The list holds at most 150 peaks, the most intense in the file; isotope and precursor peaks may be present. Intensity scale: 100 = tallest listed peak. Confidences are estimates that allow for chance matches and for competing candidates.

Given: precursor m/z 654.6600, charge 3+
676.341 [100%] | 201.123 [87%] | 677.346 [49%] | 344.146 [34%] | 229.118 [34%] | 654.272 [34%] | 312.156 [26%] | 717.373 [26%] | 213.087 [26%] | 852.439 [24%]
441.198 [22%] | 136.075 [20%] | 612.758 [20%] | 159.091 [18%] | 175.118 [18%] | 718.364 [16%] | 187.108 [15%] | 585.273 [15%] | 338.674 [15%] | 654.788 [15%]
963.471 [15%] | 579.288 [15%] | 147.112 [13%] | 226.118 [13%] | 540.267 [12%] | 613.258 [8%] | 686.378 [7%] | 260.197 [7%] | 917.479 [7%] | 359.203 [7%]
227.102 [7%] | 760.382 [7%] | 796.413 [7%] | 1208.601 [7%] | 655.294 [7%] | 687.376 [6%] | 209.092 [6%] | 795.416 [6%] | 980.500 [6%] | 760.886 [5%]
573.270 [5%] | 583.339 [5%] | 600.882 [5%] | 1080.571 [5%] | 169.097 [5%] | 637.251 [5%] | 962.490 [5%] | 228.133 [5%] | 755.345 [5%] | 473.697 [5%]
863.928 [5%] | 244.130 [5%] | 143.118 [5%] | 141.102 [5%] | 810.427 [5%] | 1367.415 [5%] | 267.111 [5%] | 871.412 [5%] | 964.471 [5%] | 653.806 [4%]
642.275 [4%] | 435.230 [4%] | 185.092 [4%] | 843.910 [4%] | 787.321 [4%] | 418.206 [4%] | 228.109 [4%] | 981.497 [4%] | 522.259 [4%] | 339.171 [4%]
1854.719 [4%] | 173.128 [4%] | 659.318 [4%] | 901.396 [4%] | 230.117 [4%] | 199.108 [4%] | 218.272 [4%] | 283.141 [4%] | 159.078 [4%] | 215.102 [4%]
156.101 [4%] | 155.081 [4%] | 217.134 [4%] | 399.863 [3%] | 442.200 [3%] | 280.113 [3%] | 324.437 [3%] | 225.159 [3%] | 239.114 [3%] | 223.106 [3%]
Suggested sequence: DIDVPDVEVQGPDWHLK
Confidence: 99%
Molecular formula: C88H132N22O29
Calculated monoisotopic mass: 1960.9531 Da
Error: +2.6 ppm
Explained intensity: 36%
Cleavages seen: 11 of 16
Ions assigned: 147.11: y1; 159.09: imm W; 201.12: a2; 229.12: b2; 260.20: y2; 283.14: QGP internal; 312.16: DVP internal; 344.15: b3; 418.21: y7-NH3²⁺; 441.20: PDVE internal; 442.20: PDVE internal+i; 522.26: b5-H2O; 540.27: b5; 583.34: y4; 760.38: y13²⁺; 760.89: y13²⁺+i; 795.42: y6; 852.44: y7; 962.49: y8-H2O; 963.47: y8-NH3; 964.47: y8-NH3+i; 980.50: y8; 981.50: y8+i; 1208.60: y10

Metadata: Sample from Homo sapiens. Fragmentation used: HCD.